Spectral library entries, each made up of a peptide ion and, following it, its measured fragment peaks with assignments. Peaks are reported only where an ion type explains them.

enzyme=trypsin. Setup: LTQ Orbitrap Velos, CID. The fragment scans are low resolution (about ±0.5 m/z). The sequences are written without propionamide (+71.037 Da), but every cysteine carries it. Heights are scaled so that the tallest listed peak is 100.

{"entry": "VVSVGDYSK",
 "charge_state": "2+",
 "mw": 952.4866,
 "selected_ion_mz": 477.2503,
 "mz_values": [171.1, 199.0, 286.1, 367.1, 385.2, 442.2, 494.3, 569.2, 668.4, 755.4, 756.4],
 "intensity_values": [10, 16, 3, 5, 4, 6, 18, 15, 9, 100, 5],
 "assignment": ["a(2)", "b(2)", "b(3)", "b(4)-H2O", "b(4)", "b(5)", "y(4)-H2O", "y(5)", "y(6)", "y(7)", "y(7) M+1"]}
Confidence: 99%

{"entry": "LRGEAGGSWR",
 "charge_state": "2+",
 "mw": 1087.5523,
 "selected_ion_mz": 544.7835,
 "mz_values": [175.0, 253.2, 270.2, 456.3, 488.4, 527.4, 528.3, 536.0, 562.4, 633.3, 634.3, 728.4, 819.4, 820.4, 914.5, 915.5],
 "intensity_values": [8, 14, 9, 18, 10, 100, 12, 66, 11, 26, 7, 15, 51, 14, 15, 8],
 "assignment": ["y(1)", "b(2)-NH3", "b(2)", "b(4)", "y(9) 2+", "b(5)", "b(5) M+1", "parent-H2O 2+", "y(5)", "y(6)", "y(6) M+1", "b(8)", "y(8)", "y(8) M+1", "b(9)", "b(9) M+1"]}
Confidence: 99%

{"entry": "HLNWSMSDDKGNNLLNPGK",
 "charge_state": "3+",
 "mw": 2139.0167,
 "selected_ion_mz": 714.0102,
 "mz_values": [251.1, 301.1, 528.0, 585.5, 686.5, 769.4, 795.6, 863.7, 888.7, 920.7, 926.5, 927.5, 945.7, 971.5, 972.5, 1002.3, 1086.5],
 "intensity_values": [10, 18, 21, 25, 10, 7, 12, 10, 24, 30, 15, 8, 100, 15, 9, 27, 9],
 "assignment": ["b(2)", "y(3)", "y(10) 2+", "y(11) 2+", "y(13) 2+", "b(6)", "y(15) 2+", "b(15) 2+", "y(16) 2+", "b(16) 2+", "y(9)", "y(9) M+1", "y(17) 2+", "b(8)", "b(8) M+1", "y(18) 2+", "b(9)"]}
Confidence: 99%